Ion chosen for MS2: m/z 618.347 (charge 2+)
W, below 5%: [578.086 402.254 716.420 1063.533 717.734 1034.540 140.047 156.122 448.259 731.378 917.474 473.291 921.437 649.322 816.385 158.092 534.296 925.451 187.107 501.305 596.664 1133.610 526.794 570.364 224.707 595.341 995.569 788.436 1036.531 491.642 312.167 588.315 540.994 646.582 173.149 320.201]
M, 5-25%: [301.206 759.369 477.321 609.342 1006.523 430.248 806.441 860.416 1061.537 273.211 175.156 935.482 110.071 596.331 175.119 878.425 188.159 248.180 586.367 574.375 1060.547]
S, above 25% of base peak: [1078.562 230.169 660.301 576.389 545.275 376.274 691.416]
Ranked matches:
  [TMT6plex]-AEDDVTK[TMT6plex] | firm, 99%
Monoisotopic mass: 1234.6811 Da | Bonds covered: 6 of 6 | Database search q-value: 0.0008 | Protein match: Uncharacterized protein (NEMVEDRAFT_v1g204045, A7RYK3) | Residues: 357-363 | Protein's organism: Nematostella vectensis | Observed mass: 1234.679 Da | Stretches of unproven order: none
Peak identities: {"intact tag": 230.169, "a1": 273.211, "b1": 301.206, "y1": 376.274, "a2": 402.254, "b2": 430.248, "y2": 477.321, "b3": 545.275, "y3": 576.389, "p-H2O(2+)": 609.342, "b4": 660.301, "y4": 691.416, "a5": 731.378, "b5": 759.369, "y5-H2O": 788.436, "y5": 806.441, "b6": 860.416, "y6-H2O": 917.474, "y6": 935.482}

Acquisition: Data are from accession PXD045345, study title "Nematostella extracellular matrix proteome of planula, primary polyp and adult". Taxonomy: Nematostella vectensis. Sample details: material: decellularized mesoglea (extracellular matrix). Digestion enzyme: trypsin. Spectrometer: Q Exactive.